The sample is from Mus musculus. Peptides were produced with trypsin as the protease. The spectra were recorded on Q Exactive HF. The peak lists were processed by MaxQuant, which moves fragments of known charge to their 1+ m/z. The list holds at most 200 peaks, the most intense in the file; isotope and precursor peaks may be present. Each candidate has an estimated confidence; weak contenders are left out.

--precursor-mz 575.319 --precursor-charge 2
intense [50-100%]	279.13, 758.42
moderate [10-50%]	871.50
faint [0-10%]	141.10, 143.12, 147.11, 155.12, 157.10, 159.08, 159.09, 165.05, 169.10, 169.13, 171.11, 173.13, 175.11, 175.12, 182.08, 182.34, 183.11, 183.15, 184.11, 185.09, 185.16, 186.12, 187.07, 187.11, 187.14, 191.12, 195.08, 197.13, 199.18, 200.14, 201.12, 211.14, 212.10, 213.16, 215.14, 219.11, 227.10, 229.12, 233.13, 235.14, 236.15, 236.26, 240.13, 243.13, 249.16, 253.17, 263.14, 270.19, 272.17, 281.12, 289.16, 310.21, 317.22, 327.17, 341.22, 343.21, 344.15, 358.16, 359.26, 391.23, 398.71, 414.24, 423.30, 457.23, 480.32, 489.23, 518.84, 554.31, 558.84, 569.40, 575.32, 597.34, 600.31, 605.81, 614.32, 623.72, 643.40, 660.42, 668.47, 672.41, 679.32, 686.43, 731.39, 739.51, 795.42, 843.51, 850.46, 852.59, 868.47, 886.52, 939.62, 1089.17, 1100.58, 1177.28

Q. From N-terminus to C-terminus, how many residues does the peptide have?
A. 9 residues long.

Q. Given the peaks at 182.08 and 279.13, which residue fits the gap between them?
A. Gap of 97.05 observed, consistent with residue mass 97.05 for proline (P).

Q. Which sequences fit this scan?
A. LRPLYDIPY - 95%

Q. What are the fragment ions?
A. 758.42 [b6]; 279.13 [y2]; 871.50 [b7]; 253.17 [b2-NH3]; 183.15 [internal PL-CO]; 489.23 [y4-H2O]; 211.14 [internal PL]; 201.12 [internal DI-CO]; 182.08 [y1]; 270.19 [b2]; 843.51 [a7]; 229.12 [internal DI]; 575.32 [prec++]; 643.40 [b5]

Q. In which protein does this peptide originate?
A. Staphylococcal nuclease domain-containing protein 1 (Snd1, Q78PY7), residues 390 to 398.

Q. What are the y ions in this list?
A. y1 and y2.

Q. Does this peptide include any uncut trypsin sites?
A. None present.